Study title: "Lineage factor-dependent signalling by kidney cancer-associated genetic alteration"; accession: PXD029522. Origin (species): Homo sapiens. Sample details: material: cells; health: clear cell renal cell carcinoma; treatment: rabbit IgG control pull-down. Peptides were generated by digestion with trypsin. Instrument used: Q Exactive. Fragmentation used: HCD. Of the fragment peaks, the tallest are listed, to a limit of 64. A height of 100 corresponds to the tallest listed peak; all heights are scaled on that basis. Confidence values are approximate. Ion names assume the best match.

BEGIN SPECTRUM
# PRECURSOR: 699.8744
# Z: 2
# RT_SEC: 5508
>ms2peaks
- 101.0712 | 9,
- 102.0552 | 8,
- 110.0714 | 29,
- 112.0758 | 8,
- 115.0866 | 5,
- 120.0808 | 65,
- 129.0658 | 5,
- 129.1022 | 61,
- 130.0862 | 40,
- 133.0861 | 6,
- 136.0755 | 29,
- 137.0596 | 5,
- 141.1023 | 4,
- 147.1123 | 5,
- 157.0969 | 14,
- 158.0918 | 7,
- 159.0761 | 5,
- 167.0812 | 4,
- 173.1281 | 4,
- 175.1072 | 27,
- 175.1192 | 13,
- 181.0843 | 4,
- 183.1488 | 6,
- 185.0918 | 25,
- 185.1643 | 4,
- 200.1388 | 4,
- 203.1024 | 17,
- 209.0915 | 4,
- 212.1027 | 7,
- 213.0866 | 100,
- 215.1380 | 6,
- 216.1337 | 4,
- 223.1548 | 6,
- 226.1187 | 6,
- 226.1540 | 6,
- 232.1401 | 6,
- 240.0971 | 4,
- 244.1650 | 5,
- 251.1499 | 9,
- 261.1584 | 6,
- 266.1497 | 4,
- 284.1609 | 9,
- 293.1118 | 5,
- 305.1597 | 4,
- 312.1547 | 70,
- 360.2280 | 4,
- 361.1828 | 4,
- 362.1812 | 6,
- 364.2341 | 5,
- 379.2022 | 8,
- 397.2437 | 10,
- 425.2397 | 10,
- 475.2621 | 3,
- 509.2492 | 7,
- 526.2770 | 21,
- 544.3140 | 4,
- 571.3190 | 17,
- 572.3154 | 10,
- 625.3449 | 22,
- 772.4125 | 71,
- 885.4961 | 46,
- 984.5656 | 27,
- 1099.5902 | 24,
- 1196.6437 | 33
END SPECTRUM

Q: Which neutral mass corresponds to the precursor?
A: The expression (m/z − 1.00728) × 2 evaluates to 1397.734 Da.

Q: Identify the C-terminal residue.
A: Arginine, R.

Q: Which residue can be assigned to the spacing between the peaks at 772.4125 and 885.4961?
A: Gap of 113.0836 observed, consistent with residue mass 113.0841 for leucine or isoleucine (L/I).

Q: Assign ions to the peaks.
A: 175.1192 is y1 +R | 526.2770 is y4 +FGF | 625.3449 is y5 +V | 772.4125 is y6 +F | 885.4961 is y7 +I | 984.5656 is y8 +V | 1099.5902 is y9 +D | 1196.6437 is y10 +P | 203.1024 is b2 +TT | 158.0918 is y1-NH3 | 305.1597 is y2-NH3 | 362.1812 is y3-NH3 | 509.2492 is y4-NH3 | 185.0918 is b2-H2O | 175.1072 is a2 | 213.0866 is internal PD | 261.1584 is internal IF | 312.1547 is internal PDV | 360.2280 is internal VIF | 425.2397 is internal PDVI | 120.0808 is imm F

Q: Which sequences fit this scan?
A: TTPDVIFVFGFR, 99%

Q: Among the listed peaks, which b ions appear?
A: b2.

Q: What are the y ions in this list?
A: y1, y4, y5, y6, y7, y8, y9 and y10.

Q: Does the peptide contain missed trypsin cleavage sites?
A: No, none.